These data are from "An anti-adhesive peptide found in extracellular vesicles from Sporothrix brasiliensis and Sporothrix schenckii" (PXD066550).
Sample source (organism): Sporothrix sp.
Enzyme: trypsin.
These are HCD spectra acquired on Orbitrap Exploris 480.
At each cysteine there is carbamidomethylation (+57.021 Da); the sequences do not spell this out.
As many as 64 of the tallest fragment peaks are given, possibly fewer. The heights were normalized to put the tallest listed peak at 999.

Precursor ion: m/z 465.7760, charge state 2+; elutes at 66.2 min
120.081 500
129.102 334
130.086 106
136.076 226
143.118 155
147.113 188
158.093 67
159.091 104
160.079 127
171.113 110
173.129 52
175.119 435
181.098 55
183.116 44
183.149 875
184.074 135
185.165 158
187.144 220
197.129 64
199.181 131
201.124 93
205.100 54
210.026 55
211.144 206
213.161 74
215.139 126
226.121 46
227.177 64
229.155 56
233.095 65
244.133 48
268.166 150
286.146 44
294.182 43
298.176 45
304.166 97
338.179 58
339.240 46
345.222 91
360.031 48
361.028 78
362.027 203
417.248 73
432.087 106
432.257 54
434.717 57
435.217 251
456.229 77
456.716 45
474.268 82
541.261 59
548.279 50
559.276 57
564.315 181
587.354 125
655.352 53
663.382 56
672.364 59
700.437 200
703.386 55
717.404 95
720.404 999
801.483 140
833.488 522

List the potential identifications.
PLGVFLER
Chance of being right: 99%
Alternatives: none

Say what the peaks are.
120.081,imm. F
143.118,internal-LG-CO
158.093,y1-NH3
171.113,internal-LG
175.119,y1
183.149,a2
211.144,b2
268.166,b3
304.166,internal-GVF
417.248,y3
564.315,y4
663.382,y5
720.404,y6
833.488,y7

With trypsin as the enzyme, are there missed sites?
Zero missed sites.